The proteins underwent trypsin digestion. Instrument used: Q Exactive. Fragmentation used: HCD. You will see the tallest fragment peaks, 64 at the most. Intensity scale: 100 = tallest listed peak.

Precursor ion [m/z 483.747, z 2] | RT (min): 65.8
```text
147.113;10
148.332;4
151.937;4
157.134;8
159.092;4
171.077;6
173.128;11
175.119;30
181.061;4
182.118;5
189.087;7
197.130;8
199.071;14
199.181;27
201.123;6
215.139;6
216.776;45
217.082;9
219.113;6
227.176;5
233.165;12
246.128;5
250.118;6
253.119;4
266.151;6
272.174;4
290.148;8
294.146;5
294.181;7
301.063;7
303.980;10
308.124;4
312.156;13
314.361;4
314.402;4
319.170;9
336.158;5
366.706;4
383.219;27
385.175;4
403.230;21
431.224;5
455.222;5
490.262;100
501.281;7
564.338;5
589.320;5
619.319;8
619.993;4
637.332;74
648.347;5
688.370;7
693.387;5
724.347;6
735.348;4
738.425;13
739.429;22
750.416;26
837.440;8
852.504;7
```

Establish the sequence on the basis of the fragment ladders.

With a charge of 2+, the precursor at m/z 483.747 amounts to 965.479 Da as a neutral molecule.

From the C-terminus, the y series, with water plus one proton (19.018) as its origin:
y1 175.119: +156.101 = R
y2 290.148: +115.029 = D
y3 403.230: +113.082 = L/I
y4 490.262: +87.032 = S
y5 637.332: +147.070 = F
y6 750.416: +113.084 = L/I
y7 837.440: +87.024 = S
Delta mass, final y ion to intact peptide (MH+): 129.05 = E

Calculated mass 965.482 Da; matched peptide ESLFSLDR. Caveat: nothing in these steps tells L from I.

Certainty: high, 99%
Interpreted peaks: 173.128 int(SL-CO) | 175.119 y1 | 189.087 a2 | 199.071 b2-H2O | 201.123 int(SL) | 217.082 b2 | 290.148 y2 | 312.156 b3-H2O | 319.170 y5++ | 366.706 y6-H2O++ | 403.230 y3 | 490.262 y4 | 619.319 y5-H2O | 637.332 y5 | 750.416 y6 | 837.440 y7